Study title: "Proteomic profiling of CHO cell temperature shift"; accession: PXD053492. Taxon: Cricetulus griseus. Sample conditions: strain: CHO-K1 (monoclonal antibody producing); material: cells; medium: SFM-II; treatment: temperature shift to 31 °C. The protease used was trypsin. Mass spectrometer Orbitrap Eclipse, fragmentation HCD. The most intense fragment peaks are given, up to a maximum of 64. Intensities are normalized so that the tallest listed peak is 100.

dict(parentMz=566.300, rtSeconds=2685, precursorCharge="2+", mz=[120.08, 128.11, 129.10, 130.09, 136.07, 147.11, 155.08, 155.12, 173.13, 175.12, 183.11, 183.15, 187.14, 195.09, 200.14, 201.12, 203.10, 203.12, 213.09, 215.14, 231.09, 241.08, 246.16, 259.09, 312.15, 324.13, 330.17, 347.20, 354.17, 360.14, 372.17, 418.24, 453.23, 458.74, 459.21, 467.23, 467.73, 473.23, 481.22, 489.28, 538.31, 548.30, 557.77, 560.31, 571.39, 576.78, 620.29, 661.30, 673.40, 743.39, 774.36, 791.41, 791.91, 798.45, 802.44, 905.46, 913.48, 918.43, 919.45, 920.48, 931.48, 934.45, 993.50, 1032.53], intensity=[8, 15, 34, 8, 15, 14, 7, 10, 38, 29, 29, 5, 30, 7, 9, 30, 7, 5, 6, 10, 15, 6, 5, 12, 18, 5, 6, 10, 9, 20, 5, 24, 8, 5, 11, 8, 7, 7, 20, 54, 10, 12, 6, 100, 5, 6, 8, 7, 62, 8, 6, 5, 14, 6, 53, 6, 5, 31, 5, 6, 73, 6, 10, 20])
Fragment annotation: 173.13 [a2]; 175.12 [y1]; 183.11 [b2-H2O]; 201.12 [b2]; 203.10 [internal-TE-CO]; 213.09 [internal-TE-H2O]; 231.09 [internal-TE]; 241.08 [internal-EE-H2O]; 246.16 [y2]; 259.09 [internal-EE]; 312.15 [b3-H2O]; 330.17 [b3]; 347.20 [y3]; 354.17 [internal-EEL-H2O]; 360.14 [internal-TEE]; 372.17 [internal-EEL]; 418.24 [y4]; 459.21 [b4]; 473.23 [internal-TEEL]; 489.28 [y5]; 560.31 [y6]; 673.40 [y7]; 802.44 [y8]; 913.48 [y9-H2O]; 931.48 [y9]; 1032.53 [y10]
Candidate sequences:
  VTEELAAATAR - 0.99
Modified residues: none | Chemical formula: C47H82N14O18 | Calculated monoisotopic mass: 1130.5932 Da | Bonds covered: 10 of 10 | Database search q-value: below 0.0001 | Precursor neutral mass: 1130.585 Da